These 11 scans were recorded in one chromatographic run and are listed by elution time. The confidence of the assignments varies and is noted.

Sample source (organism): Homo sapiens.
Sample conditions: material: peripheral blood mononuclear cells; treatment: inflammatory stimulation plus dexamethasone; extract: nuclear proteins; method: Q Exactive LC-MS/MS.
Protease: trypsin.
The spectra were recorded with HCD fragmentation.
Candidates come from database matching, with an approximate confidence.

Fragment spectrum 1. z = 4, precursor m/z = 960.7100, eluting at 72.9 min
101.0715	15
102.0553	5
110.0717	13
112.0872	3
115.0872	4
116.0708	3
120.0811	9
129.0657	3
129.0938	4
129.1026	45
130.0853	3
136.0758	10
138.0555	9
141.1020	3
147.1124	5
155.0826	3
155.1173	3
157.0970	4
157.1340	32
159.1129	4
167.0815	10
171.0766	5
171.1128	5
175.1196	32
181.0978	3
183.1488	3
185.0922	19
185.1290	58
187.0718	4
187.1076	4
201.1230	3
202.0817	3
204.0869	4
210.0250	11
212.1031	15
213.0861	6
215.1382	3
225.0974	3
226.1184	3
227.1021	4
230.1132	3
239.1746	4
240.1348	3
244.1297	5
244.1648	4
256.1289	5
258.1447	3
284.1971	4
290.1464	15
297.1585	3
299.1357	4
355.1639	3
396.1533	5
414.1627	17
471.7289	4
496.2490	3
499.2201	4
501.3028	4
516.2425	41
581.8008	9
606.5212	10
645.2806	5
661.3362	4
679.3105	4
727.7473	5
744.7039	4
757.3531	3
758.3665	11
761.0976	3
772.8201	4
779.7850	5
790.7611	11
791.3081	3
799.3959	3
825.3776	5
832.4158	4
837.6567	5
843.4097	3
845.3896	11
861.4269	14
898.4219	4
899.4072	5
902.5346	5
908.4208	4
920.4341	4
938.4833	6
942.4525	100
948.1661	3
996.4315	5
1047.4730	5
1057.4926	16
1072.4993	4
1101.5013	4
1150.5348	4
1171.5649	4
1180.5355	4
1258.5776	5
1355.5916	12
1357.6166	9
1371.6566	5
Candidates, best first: {"IAVSTQAWNQHSGVVRPDGHSQGAPNSDPSLEPEDR via the M+1 peak": "90%"}
PTMs: none; Neutral mass: 3838.811 Da (M+1 peak)
Ion assignments: 175.12 y1, 290.15 y2, 516.24 y4, 645.28 y5, 758.37 y6, 845.39 y7, 942.45 y8, 471.73 y8++, 1057.49 y9, 1258.58 y11, 1355.59 y12, 1180.54 y22++, 185.13 b2, 284.20 b3, 499.22 y4-NH3, 157.13 a2, 129.07 int. GA, 129.10 int. GV-CO, 157.10 int. GV, 159.11 int. VS-CO, 167.08 int. PS-H2O, 171.11 int. AV, 185.09 int. PS, 187.11 int. VS, 201.12 int. SL, 202.08 int. NS, 212.10 int. PN, 213.09 int. PD, 225.10 int. HS, 226.12 int. GAP, 227.10 int. EP, 230.11 int. TQ, 240.13 int. AVS-H2O, 244.13 int. SGV, 258.14 int. AVS, 299.14 int. PNS, 414.16 int. PNSD, 101.07 immonium Q, 102.06 immonium E, 110.07 immonium H, 112.09 immonium R-NH3

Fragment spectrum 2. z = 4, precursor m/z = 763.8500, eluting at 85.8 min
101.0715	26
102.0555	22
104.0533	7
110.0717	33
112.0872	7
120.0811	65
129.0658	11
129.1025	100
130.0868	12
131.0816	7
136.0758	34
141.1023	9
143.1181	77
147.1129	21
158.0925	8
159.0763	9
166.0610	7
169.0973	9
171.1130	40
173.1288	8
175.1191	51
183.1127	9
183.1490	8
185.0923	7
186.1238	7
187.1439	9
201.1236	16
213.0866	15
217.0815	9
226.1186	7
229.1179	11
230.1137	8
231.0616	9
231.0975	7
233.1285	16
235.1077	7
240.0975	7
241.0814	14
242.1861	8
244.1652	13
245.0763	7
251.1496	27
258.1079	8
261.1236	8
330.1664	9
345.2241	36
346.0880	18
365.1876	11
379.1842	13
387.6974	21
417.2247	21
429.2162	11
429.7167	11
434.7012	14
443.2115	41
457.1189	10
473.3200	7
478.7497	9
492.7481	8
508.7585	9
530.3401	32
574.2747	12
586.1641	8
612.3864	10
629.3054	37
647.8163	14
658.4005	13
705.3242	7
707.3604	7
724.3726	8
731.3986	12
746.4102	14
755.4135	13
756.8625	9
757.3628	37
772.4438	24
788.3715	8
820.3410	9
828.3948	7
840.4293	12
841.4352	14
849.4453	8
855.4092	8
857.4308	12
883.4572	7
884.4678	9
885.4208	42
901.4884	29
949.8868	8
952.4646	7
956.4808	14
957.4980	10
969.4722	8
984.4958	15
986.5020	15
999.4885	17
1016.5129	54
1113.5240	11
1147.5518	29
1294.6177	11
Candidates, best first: {"VAPYRPDQQVEEDDDFMDENQGKGIR via the M+1 peak": "90%"}
PTMs: none; Neutral mass: 3051.371 Da (M+1 peak)
Ion assignments: 175.12 y1, 345.22 y3, 473.32 y4, 530.34 y5, 658.40 y6, 772.44 y7, 901.49 y8, 1016.51 y9, 508.76 y9++, 1147.55 y10, 574.27 y10++, 1294.62 y11, 647.82 y11++, 705.32 y12++, 171.11 b2, 158.09 y1-NH3, 755.41 y7-NH3, 884.47 y8-NH3, 999.49 y9-NH3, 143.12 a2, 346.09 int. DDD, 417.22 int. PYR, 629.31 int. PYRPD, 757.36 int. PYRPDQ, 101.07 immonium Q, 102.06 immonium E, 104.05 immonium M, 112.09 immonium R-NH3, 120.08 immonium F, 136.08 immonium Y

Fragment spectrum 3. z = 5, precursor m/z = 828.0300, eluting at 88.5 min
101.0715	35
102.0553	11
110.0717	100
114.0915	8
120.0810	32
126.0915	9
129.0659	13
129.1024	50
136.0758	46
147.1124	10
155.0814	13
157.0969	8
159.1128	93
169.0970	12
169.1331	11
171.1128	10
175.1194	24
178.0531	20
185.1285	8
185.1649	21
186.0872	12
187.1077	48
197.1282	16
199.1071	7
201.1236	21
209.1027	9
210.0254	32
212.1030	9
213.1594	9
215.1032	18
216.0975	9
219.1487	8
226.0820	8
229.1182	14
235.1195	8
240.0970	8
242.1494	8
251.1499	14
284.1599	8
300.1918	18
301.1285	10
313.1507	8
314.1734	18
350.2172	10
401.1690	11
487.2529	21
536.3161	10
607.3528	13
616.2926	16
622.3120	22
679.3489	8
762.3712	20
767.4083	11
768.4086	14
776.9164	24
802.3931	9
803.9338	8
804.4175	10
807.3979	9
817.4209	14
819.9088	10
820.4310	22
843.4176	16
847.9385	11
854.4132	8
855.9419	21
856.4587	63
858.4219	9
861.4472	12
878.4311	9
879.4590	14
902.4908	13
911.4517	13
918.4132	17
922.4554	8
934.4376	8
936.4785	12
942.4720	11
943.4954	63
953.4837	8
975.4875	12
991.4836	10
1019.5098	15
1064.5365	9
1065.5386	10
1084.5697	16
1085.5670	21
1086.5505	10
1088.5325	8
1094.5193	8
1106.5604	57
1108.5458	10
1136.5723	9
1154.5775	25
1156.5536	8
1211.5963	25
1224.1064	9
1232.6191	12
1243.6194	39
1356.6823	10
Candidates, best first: {"SVLVHAGSQGQSSALLHPSPTNQQASPVIHYSPTNQQLR via the M+1 peak": "65%", "SVLVHAGSQGQSSALLHPSPTN(deam)QQASPVIHYSPTNQQLR": "10%", "SVLVHAGSQGQSSALLHPSPTNQQ(deam)ASPVIHYSPTNQQLR": "5%", "SVLVHAGSQGQSSALLHPSPTNQ(deam)QASPVIHYSPTNQQLR": "5%"}
Neutral mass: 4135.114 Da (M+1 peak)
Ion assignments under the best match: 175.12 y1, 856.46 y7, 943.50 y8, 1106.56 y9, 1243.62 y10, 622.31 y10++, 1356.68 y11, 776.92 y13++, 820.43 y14++, 855.94 y15++, 187.11 b2, 300.19 b3, 536.32 b5, 607.35 b6, 879.46 b9, 936.48 b10, 1064.54 b11, 768.41 b16++, 1088.53 y9-H2O, 911.45 y16-NH3++, 975.49 y17-NH3++, 169.10 b2-H2O, 861.45 b9-H2O, 1019.51 b21-NH3++, 159.11 a2, 129.07 int. AG, 169.13 int. PV-CO, 171.11 int. PT-CO, 185.13 int. AL, 185.16 int. VL-CO, 186.09 int. QG, 197.13 int. PV, 199.11 int. PT, 209.10 int. HA, 213.16 int. VL, 216.10 int. SQ, 235.12 int. HP, 242.15 int. QL, 251.15 int. LH, 284.16 int. SPV, 301.13 int. HY, 313.15 int. PTN, 350.22 int. LVH, 101.07 immonium Q, 110.07 immonium H, 136.08 immonium Y, 1065.54 b11 M+1

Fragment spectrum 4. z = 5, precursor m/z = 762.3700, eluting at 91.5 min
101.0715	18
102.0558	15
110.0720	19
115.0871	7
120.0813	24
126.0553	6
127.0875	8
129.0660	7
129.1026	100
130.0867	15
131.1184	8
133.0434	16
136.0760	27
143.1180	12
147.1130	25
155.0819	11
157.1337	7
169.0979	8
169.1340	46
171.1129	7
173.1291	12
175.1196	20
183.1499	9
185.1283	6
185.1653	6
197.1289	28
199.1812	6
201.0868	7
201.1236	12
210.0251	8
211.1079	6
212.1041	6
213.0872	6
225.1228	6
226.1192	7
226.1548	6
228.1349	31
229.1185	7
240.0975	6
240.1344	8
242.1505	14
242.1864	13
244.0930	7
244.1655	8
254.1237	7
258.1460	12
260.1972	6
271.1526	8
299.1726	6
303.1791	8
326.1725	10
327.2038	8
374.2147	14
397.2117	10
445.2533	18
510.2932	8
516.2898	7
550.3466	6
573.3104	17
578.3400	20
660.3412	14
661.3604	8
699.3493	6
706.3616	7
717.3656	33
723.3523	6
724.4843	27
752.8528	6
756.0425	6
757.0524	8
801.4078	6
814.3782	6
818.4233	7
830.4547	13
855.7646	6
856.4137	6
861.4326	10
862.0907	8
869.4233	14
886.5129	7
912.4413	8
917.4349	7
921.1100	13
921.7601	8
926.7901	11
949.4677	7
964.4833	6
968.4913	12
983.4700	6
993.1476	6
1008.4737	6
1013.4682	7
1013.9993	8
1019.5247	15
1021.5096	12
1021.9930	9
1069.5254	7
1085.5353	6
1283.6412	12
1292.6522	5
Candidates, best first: {"VQVQDNEGC(cam)PVEALVKDNGNGTYSC(cam)SYVPRKPVK": "90%"}
PTMs: carbamidomethylation on C9 and carbamidomethylation on C25; Neutral mass: 3806.814 Da
Ion assignments: 147.11 y1, 724.48 y6, 1085.54 y19++, 757.05 y20+++, 818.42 y22+++, 861.43 y23+++, 228.13 b2, 327.20 b3, 129.10 y1-H2O, 130.09 y1-NH3, 211.11 b2-NH3, 101.07 immonium Q, 102.06 immonium E, 133.04 immonium C(cam), 136.08 immonium Y

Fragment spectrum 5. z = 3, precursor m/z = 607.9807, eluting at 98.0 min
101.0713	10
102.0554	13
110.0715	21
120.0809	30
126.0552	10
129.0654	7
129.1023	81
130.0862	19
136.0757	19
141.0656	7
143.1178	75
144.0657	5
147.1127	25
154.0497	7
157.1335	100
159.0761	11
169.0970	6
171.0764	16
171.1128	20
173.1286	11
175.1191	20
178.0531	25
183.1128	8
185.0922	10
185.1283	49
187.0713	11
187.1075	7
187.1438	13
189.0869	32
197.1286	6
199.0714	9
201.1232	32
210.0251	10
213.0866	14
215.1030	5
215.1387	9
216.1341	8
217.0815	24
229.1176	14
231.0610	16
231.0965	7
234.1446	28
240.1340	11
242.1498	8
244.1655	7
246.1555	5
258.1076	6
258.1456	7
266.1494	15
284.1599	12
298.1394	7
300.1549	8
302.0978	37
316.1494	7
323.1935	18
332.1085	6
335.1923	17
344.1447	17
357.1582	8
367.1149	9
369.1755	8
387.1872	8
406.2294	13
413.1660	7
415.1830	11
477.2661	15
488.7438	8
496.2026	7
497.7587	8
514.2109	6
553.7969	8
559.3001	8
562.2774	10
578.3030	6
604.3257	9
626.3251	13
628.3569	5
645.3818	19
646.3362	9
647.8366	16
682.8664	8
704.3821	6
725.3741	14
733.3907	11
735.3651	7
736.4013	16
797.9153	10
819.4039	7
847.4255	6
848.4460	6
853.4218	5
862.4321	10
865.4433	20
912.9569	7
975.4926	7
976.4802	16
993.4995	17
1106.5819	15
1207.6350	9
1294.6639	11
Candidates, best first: {"LADDLSTLQEKMAATSK": "99%"}
PTMs: none; Neutral mass: 1820.920 Da
Ion assignments: 147.11 y1, 234.14 y2, 335.19 y3, 406.23 y4, 477.27 y5, 736.40 y7, 865.44 y8, 993.50 y9, 1106.58 y10, 553.80 y10++, 1207.64 y11, 604.33 y11++, 1294.66 y12, 647.84 y12++, 704.38 y13++, 819.40 y15++, 185.13 b2, 300.15 b3, 415.18 b4, 129.10 y1-H2O, 130.09 y1-NH3, 216.13 y2-H2O, 847.43 y8-H2O, 975.49 y9-H2O, 976.48 y9-NH3, 488.74 y9-NH3++, 735.37 b14-H2O++, 157.13 a2, 387.19 a4, 298.14 int. DLS-H2O, 302.10 int. ADD, 316.15 int. DLS, 344.14 int. DDL, 101.07 immonium Q, 102.06 immonium E

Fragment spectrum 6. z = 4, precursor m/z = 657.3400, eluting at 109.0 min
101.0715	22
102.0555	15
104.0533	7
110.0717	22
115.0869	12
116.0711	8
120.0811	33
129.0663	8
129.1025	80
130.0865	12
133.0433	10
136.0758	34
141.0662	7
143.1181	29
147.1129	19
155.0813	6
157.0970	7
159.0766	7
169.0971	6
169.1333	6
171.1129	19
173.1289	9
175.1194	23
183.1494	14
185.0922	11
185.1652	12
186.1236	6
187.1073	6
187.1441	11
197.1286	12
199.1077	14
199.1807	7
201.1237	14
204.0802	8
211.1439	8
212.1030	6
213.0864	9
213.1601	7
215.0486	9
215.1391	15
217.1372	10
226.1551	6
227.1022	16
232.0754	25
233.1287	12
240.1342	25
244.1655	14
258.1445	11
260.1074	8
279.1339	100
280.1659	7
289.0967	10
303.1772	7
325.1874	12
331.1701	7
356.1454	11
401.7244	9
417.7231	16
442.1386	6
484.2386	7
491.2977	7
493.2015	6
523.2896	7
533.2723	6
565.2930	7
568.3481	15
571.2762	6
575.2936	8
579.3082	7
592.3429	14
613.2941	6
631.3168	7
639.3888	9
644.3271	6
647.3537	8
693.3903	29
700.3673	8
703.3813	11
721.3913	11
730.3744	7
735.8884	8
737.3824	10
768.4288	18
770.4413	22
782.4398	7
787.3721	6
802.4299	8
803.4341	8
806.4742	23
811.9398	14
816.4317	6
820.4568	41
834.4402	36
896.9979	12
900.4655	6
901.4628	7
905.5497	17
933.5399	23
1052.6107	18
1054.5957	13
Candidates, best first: {"AC(cam)VC(cam)QTLGISPEEKFVITTTSRK via the M+1 peak": "90%"}
PTMs: carbamidomethylation on C2 and carbamidomethylation on C4; Neutral mass: 2625.331 Da (M+1 peak)
Ion assignments: 147.11 y1, 491.30 y4, 592.34 y5, 693.39 y6, 806.47 y7, 905.55 y8, 1052.61 y9, 768.43 y13++, 811.94 y14++, 897.00 y16++, 232.08 b2, 787.37 b14++, 129.10 y1-H2O, 130.09 y1-NH3, 803.43 y14-NH3++, 204.08 a2, 101.07 immonium Q, 102.06 immonium E, 120.08 immonium F, 133.04 immonium C(cam)

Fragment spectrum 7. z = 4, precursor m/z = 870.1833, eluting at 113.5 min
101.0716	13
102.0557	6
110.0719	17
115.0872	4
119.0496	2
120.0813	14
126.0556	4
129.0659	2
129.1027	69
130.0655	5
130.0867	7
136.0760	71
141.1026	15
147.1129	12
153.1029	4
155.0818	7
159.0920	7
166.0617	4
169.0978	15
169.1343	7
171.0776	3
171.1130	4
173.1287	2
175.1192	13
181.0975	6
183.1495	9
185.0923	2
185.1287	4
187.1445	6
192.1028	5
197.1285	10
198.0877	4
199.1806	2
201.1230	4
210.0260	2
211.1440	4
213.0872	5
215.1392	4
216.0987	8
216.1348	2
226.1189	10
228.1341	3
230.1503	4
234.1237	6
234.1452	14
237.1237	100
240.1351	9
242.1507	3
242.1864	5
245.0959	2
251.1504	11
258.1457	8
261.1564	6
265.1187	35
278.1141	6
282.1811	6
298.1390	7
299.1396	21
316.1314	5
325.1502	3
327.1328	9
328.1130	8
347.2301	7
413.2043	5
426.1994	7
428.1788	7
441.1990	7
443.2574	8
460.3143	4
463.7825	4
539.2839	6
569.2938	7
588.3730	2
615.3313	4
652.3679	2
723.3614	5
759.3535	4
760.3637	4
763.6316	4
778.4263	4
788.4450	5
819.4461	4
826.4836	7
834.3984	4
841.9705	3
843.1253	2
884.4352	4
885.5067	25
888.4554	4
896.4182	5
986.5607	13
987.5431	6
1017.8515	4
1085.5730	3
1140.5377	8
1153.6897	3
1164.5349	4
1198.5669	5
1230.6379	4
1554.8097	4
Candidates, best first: {"TYYYNTETKQSTWEKPDDLKTPAEQLLSK": "90%"}
PTMs: none; Neutral mass: 3476.704 Da
Ion assignments: 147.11 y1, 234.15 y2, 347.23 y3, 460.31 y4, 588.37 y5, 885.51 y8, 443.26 y8++, 986.56 y9, 841.97 y15++, 265.12 b2, 428.18 b3, 129.10 y1-H2O, 130.09 y1-NH3, 216.13 y2-H2O, 237.12 a2, 298.14 int. PAE, 328.11 int. PDD, 426.20 int. PAEQ, 441.20 int. PDDL, 539.28 int. PAEQL, 569.29 int. PDDLK, 652.37 int. PAEQLL, 101.07 immonium Q, 102.06 immonium E, 136.08 immonium Y, 159.09 immonium W

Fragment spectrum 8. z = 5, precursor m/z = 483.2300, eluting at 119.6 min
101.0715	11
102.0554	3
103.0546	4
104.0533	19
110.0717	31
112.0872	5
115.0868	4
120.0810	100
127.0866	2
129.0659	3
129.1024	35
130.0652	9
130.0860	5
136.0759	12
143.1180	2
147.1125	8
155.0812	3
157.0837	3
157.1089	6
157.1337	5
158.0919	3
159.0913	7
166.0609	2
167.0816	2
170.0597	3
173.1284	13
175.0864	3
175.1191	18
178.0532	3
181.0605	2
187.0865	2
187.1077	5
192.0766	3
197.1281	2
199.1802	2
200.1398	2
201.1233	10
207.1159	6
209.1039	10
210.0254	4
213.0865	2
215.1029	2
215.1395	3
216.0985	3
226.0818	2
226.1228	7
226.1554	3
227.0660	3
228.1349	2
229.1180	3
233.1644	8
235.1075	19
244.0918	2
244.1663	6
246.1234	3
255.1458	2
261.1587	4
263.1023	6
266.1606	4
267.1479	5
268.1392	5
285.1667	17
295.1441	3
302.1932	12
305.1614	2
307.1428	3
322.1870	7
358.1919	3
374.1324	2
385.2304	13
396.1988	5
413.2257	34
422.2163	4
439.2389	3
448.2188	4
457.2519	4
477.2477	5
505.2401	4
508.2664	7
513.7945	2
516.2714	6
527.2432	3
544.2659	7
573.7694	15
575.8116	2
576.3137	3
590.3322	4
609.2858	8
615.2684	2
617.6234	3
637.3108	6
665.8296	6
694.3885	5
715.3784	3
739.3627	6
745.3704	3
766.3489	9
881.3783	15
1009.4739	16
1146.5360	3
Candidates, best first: {"RQQMQ(deam)DFFLAHKDEEWFR": "90%", "RQQMQDFFLAHKDEEWFR via the M+1 peak": "10%"}
PTMs: deamidation on Q5; Neutral mass: 2411.114 Da
Ion assignments under the best match: 175.12 y1, 322.19 y2, 508.27 y3, 637.31 y4, 766.35 y5, 881.38 y6, 1009.47 y7, 505.24 y7++, 1146.54 y8, 573.77 y8++, 609.29 y9++, 665.83 y10++, 739.36 y11++, 285.17 b2, 413.23 b3, 207.12 b3++, 544.27 b4, 157.11 y1-H2O, 158.09 y1-NH3, 305.16 y2-NH3, 246.12 y3-NH3++, 268.14 b2-NH3, 396.20 b3-NH3, 527.24 b4-NH3, 385.23 a3, 516.27 a4, 209.10 int. AH, 233.16 int. FL-CO, 235.11 int. DF-CO, 261.16 int. FL, 263.10 int. DF, 266.16 int. HK, 267.15 int. FF-CO, 295.14 int. FF, 101.07 immonium Q, 102.06 immonium E, 104.05 immonium M, 110.07 immonium H, 112.09 immonium R-NH3, 120.08 immonium F, 159.09 immonium W

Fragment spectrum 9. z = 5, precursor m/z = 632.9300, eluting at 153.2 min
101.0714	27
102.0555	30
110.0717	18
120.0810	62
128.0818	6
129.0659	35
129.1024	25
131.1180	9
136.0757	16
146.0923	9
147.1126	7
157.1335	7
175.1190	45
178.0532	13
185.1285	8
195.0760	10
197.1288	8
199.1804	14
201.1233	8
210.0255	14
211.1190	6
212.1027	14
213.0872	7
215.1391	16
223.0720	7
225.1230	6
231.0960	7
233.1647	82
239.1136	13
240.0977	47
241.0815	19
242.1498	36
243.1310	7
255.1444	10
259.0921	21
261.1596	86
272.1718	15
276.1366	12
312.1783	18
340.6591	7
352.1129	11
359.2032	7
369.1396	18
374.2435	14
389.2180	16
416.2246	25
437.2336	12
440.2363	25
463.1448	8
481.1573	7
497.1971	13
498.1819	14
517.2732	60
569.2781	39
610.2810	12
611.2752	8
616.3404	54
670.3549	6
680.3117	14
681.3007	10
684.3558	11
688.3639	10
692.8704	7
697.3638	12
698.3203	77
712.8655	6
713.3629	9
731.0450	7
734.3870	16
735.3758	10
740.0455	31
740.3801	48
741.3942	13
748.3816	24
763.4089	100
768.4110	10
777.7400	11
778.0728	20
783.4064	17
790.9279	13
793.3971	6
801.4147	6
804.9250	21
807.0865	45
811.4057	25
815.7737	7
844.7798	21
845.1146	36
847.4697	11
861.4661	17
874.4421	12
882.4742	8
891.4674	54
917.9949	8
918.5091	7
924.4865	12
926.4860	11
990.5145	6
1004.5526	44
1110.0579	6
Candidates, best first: {"QQEELLAEENQRLREQLQLLEEQHR via the M+1 peak": "90%"}
PTMs: none; Neutral mass: 3159.614 Da (M+1 peak)
Ion assignments: 175.12 y1, 312.18 y2, 440.24 y3, 569.28 y4, 698.32 y5, 811.41 y6, 924.49 y7, 389.22 y9+++, 783.41 y18+++, 807.09 y19+++, 844.78 y20+++, 882.47 y21+++, 276.14 y4-H2O++, 680.31 y5-H2O, 681.30 y5-NH3, 340.66 y5-H2O++, 793.40 y6-H2O, 239.11 b2-H2O, 240.10 b2-NH3, 369.14 b3-NH3, 497.20 b4-H2O, 498.18 b4-NH3, 610.28 b5-H2O, 1110.06 b18-NH3++, 101.07 a1, 102.06 immonium E, 110.07 immonium H, 845.11 y20+++ M+1

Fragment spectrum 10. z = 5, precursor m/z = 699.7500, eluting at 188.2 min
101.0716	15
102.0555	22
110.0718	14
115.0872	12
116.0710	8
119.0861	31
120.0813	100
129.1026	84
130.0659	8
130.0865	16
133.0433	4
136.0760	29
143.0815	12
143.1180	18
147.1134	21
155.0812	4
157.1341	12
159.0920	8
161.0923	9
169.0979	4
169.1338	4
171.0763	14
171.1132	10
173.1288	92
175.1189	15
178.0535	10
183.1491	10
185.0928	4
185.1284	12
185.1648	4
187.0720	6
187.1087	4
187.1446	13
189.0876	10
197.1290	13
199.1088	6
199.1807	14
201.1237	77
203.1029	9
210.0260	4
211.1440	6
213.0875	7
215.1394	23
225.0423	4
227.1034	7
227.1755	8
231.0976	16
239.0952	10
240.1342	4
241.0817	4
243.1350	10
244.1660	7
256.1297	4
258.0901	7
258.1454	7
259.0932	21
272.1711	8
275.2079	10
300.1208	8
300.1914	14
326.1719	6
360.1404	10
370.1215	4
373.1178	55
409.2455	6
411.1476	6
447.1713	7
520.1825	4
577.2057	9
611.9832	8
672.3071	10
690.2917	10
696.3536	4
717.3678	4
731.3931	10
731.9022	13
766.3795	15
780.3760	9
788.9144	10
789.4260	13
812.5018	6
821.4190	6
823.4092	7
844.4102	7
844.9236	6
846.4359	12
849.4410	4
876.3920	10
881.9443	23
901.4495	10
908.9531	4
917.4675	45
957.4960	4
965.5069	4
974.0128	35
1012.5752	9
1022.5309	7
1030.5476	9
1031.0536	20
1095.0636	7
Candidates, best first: {"TVVPC(cam)DFGLSTEEILAADDKELNRWC(cam)SLKK": "99%"}
PTMs: carbamidomethylation on C5 and carbamidomethylation on C26; Neutral mass: 3493.714 Da
Ion assignments: 147.11 y1, 275.21 y2, 821.42 y6, 731.39 y11++, 788.91 y12++, 846.44 y13++, 881.94 y14++, 917.47 y15++, 611.98 y15+++, 974.01 y16++, 1030.55 y17++, 1095.06 y18++, 201.12 b2, 300.19 b3, 672.31 b6, 876.39 b8, 129.10 y1-H2O, 130.09 y1-NH3, 908.95 y15-NH3++, 965.51 y16-NH3++, 173.13 a2, 696.35 prec-NH3^5, 240.13 int. GLS-H2O, 258.15 int. GLS, 360.14 int. TEE, 373.12 int. PC(cam)D, 447.17 int. STEE, 520.18 int. PC(cam)DF, 577.21 int. PC(cam)DFG, 690.29 int. PC(cam)DFGL, 102.06 immonium E, 120.08 immonium F, 133.04 immonium C(cam), 159.09 immonium W, 1031.05 y17++ M+1

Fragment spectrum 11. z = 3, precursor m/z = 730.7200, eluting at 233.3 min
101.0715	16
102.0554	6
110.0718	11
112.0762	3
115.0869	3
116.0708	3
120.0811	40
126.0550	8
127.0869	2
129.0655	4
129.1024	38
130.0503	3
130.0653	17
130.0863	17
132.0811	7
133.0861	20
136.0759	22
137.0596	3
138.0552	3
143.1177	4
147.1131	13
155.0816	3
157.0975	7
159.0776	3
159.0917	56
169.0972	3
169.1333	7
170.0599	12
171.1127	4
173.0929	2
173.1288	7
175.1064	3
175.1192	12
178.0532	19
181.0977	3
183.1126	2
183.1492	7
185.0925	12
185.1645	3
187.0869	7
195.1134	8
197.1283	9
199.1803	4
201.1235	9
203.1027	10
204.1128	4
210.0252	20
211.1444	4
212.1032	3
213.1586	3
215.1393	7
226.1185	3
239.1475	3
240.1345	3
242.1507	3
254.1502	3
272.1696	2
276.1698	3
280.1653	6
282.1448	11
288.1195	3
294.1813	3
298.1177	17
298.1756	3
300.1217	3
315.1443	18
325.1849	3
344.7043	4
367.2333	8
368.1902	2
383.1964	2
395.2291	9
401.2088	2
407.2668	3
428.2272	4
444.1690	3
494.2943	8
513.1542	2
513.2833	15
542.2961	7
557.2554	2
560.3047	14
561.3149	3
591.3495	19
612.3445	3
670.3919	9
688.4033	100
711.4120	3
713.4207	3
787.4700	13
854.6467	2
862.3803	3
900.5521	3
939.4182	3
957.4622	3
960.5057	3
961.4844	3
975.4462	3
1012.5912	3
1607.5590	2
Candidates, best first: {"TTDSGLTEGIWQLVPPSLFK via the M+1 peak": "85%", "TTDSGLTEGIWQ(deam)LVPPSLFK": "5%"}
PTMs: none; Neutral mass: 2189.138 Da (M+1 peak)
Ion assignments under the best match: 147.11 y1, 294.18 y2, 407.27 y3, 494.29 y4, 591.35 y5, 688.40 y6, 344.70 y6++, 787.47 y7, 900.55 y8, 203.10 b2, 862.38 b9, 129.10 y1-H2O, 130.09 y1-NH3, 276.17 y2-H2O, 670.39 y6-H2O, 185.09 b2-H2O, 300.12 b3-H2O, 444.17 b5-H2O, 557.26 b6-H2O, 957.46 b10-H2O, 175.11 a2, 280.17 int. PSL-H2O, 282.14 int. PPS, 288.12 int. TEG, 298.18 int. PSL, 395.23 int. PPSL, 428.23 int. IWQ, 542.30 int. PPSLF, 101.07 immonium Q, 102.06 immonium E, 120.08 immonium F, 159.09 immonium W